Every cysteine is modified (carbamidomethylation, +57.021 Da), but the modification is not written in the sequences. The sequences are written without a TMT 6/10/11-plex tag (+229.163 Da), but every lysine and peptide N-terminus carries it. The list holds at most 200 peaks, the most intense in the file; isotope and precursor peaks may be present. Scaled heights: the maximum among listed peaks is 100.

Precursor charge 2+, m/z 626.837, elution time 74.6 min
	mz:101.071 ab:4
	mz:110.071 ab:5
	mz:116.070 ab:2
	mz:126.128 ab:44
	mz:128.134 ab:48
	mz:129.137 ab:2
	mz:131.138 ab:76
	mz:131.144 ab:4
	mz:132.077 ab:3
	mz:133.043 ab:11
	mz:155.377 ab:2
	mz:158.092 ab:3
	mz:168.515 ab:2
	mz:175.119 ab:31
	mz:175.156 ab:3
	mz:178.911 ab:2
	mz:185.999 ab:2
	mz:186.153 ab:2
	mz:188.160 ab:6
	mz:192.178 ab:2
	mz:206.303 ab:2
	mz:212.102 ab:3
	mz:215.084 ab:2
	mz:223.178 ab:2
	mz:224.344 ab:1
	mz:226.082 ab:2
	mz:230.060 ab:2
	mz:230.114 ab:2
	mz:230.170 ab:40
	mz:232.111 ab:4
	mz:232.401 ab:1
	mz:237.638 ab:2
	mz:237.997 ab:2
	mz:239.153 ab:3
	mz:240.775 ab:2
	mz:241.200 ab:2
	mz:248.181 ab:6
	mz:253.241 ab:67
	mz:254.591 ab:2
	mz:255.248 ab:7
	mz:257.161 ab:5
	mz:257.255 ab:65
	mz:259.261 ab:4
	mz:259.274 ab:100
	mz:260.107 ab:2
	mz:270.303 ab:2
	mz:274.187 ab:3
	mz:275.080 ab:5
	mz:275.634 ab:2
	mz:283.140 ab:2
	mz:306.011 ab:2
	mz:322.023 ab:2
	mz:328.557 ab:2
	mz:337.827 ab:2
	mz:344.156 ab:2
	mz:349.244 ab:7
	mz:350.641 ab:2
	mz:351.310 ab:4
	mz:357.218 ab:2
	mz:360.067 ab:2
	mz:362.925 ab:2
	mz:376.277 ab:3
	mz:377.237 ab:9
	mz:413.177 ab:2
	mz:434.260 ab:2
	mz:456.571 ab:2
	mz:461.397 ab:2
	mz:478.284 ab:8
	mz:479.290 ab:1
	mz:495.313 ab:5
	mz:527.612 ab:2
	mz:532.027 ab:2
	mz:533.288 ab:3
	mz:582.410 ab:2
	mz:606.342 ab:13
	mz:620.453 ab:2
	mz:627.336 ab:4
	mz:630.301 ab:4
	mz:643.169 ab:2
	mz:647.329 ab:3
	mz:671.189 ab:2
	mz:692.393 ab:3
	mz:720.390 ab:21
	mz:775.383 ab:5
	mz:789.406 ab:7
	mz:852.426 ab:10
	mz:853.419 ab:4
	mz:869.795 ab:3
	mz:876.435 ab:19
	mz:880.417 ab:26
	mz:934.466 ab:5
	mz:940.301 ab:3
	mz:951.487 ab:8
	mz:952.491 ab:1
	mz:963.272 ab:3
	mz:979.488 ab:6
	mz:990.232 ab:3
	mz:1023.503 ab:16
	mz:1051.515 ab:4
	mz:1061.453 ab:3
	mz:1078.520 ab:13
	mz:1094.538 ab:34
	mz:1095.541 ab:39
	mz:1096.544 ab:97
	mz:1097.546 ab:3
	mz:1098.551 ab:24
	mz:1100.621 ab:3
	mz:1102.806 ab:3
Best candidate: FTQNCVVR
Chance of being right: 99%
PTMs: only the fixed ones
Theoretical neutral mass: 1251.6597 Da
Share of listed intensity explained: 39%
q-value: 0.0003
Measured neutral mass: 1251.659 Da
Labelled peaks: 101.071 immonium Q; 126.128 reporter ion; 128.134 reporter ion; 129.137 reporter ion; 131.138 reporter ion; 131.144 reporter ion; 133.043 immonium C(cam); 158.092 y1-NH3; 175.119 y1; 230.170 cleaved tag; 257.161 y2-NH3; 274.187 y2; 349.244 a1; 377.237 b1; 478.284 b2; 479.290 b2 iso1; 533.288 y4; 606.342 b3; 630.301 y5-NH3; 647.329 y5; 692.393 a4; 720.390 b4; 775.383 y6; 852.426 a5; 876.435 y7; 880.417 b5; 951.487 a6; 952.491 a6 iso1; 979.488 b6

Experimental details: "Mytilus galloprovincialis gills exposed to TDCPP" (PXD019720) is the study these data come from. The sample analysed here came from Mytilus galloprovincialis. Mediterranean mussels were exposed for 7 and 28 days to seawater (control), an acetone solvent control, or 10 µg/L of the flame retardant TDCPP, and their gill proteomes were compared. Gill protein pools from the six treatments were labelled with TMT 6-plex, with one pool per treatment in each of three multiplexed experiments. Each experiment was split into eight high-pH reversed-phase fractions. Sample details: run type: fraction series; material: gills; mixed conditions: control, solvent control (acetone) and TDCPP 10 µg/L at 7 and 28 days; extract: high pH reversed-phase peptide fraction; fraction: fraction 6. Digestion enzyme: trypsin. Spectra were acquired on LTQ Orbitrap Elite.